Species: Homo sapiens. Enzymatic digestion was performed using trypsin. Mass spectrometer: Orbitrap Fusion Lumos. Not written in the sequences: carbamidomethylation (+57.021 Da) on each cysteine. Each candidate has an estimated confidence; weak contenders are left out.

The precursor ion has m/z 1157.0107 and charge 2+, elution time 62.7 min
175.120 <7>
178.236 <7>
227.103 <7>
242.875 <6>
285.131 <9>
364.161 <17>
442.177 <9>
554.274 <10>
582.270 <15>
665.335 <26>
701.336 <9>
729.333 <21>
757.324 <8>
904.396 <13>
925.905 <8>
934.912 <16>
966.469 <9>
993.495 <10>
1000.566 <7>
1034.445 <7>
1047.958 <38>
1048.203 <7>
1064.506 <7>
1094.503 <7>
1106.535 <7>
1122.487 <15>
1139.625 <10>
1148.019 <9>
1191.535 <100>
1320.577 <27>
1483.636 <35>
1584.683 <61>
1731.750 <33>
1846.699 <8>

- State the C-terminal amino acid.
  It is arginine (R).

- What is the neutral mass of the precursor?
  2312.007 Da. Working: subtract the proton mass 1.00728 from the m/z, then multiply by 2.

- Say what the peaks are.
  y1 (175.120); PE internal (227.103); HF internal (285.131); PEH internal (364.161); a5 (554.274); b5 (582.270); y6 (665.335); a6 (701.336); b6 (729.333); y16-18^2+ (925.905); y16^2+ (934.912); y18^2+ (1047.958); b9 (1122.487); y11 (1191.535); y12 (1320.577); y13 (1483.636); y14 (1584.683); y15 (1731.750)

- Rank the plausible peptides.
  {"AFPEHFTYEPNEADAAQGYR": "confident"}

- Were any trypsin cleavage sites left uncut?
  Zero missed sites.

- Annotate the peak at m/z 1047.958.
  The ion y18^2+ gives the peak at m/z 1047.958; it corresponds to the last 18 residues (PEHFTYEPNEADAAQGYR), charge 2+.